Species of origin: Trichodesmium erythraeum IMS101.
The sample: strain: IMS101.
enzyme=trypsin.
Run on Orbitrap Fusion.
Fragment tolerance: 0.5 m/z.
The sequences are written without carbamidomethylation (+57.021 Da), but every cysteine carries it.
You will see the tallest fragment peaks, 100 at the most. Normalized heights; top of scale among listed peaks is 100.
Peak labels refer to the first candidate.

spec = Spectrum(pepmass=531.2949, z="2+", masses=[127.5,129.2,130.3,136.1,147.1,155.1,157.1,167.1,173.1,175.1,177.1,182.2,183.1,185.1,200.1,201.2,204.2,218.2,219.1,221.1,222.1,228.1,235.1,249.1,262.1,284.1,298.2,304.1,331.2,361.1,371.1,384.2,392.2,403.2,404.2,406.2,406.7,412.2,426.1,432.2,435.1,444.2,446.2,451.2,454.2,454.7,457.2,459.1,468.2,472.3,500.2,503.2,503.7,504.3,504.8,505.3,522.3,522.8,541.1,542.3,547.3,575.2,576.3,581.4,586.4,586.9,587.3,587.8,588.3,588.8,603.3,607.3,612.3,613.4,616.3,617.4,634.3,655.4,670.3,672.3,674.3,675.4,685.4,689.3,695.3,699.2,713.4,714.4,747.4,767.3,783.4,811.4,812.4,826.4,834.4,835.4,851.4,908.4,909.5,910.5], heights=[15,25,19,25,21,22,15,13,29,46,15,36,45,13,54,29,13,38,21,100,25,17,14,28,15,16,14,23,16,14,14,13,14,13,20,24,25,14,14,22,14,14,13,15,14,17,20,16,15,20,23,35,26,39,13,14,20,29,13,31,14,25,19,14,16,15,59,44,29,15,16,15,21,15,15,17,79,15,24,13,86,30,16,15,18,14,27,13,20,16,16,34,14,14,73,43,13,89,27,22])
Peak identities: 147.1 -> y1, 200.1 -> a2, 218.2 -> y2, 228.1 -> b2, 298.2 -> b3-NH3, 331.2 -> y3, 432.2 -> y4, 522.3 -> parent-H2O^2, 547.3 -> y5, 612.3 -> b6-H2O, 634.3 -> y6, 713.4 -> b7-H2O, 714.4 -> b7-H2O 13C, 747.4 -> y7, 826.4 -> b8-H2O, 834.4 -> y8, 835.4 -> y8 13C
Top candidate: QVSLSDTIAK, confident, 99%
Mods: none | Error: -1.1 ppm | Intensity explained: 21% | Cleavages seen: 8 of 9 | Source protein: CMP/dCMP deaminase, zinc-binding (Tery_2084, Q113J9) | Position in protein: 154-163 | Taxon: Trichodesmium erythraeum | Neutral mass: 1060.575 Da | Stretches of unproven order: Q1-V2